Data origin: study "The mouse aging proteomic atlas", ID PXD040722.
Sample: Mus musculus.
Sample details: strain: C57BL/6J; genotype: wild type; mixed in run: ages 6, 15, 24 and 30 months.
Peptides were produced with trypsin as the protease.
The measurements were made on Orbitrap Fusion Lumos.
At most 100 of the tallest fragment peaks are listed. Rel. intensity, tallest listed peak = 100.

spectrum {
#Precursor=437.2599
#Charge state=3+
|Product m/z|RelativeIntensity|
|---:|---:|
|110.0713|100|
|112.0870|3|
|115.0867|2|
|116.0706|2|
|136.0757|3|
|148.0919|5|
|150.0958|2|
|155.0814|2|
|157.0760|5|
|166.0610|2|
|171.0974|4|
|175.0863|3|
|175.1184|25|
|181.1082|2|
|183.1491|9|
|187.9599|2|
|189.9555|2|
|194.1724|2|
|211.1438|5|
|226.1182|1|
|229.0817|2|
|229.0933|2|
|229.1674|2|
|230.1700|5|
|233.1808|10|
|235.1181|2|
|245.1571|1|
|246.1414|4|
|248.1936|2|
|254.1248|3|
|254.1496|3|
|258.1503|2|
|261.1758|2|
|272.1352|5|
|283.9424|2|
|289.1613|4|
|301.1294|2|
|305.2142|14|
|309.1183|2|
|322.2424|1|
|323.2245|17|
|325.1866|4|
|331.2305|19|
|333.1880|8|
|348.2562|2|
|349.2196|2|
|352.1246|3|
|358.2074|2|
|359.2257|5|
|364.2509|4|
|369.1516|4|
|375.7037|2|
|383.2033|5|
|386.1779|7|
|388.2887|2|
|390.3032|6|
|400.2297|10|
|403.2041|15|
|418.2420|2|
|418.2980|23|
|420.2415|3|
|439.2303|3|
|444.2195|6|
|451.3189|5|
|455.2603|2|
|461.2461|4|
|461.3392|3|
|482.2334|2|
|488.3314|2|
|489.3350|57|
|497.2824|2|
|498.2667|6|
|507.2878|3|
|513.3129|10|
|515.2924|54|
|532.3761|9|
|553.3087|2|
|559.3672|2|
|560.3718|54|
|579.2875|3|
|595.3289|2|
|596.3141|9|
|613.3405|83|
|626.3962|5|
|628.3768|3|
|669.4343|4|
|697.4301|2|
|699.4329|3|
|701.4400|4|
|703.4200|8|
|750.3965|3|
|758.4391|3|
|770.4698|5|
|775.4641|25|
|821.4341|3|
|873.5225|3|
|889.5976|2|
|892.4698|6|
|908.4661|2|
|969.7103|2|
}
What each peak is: y1 175.12 | y2 289.16 | y3 403.20 | y5 613.34 | y6 750.40 | y6++ 375.70 | y7 821.43 | y8 892.47 | b1 418.30 | b2 489.34 | b3 560.37 | b4 697.43 | b4++ 349.22 | y2-NH3 272.14 | y3-NH3 386.18 | y5-NH3 596.31 | a1 390.30 | a2 461.34 | a3 532.38 | a4 669.43 | int PL-CO 183.15 | int PL 211.14 | int NN 229.09 | int HP 235.12 | int PLN 325.19 | int PLNN 439.23 | Imm-H 110.07 | Imm-R-NH3 112.09 | intact tag 305.21
Best candidate: [+304.2071]-LAAHPLNNR, 0.99
PTMs: a TMTpro tag on the N-terminus
Chemical formula: C51[13C]7H97N17[15N]2O15
Monoisotopic mass: 1308.7587 Da
Explained intensity: 58%
Backbone bonds with an ion: 7 of 8
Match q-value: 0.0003
Species: Mus musculus
Observed mass: 1308.758 Da
Residues the ladder does not order: P5-L6